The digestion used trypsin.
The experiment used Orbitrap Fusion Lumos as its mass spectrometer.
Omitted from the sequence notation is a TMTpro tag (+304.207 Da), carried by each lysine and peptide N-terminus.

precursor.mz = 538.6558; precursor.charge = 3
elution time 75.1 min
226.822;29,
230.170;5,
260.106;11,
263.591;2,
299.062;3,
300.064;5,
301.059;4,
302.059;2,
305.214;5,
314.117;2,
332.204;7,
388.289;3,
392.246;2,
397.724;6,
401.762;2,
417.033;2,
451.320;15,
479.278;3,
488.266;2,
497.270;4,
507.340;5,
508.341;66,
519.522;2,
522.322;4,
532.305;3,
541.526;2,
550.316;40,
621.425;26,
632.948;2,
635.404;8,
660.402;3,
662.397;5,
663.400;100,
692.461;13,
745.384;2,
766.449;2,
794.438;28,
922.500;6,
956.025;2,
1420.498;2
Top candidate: SSALMQALGK, 0.99
Modified residues: only the fixed ones | Monoisotopic mass: 1612.9468 Da | Precursor mass error: -0.7 ppm | Intensity explained: 77% | Bond coverage: 9 of 9 | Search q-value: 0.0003 | Precursor neutral mass: 1612.946 Da | Order not fixed by the main ion series: none
Ions assigned: {"260.11": "int. MQ", "305.21": "intact tag", "392.25": "b1", "451.32": "y1", "479.28": "b2", "508.34": "y2", "522.32": "a3", "532.31": "b3-H2O", "550.32": "b3", "621.43": "y3", "635.40": "a4", "663.40": "b4", "692.46": "y4", "766.45": "a5", "794.44": "b5", "922.50": "b6"}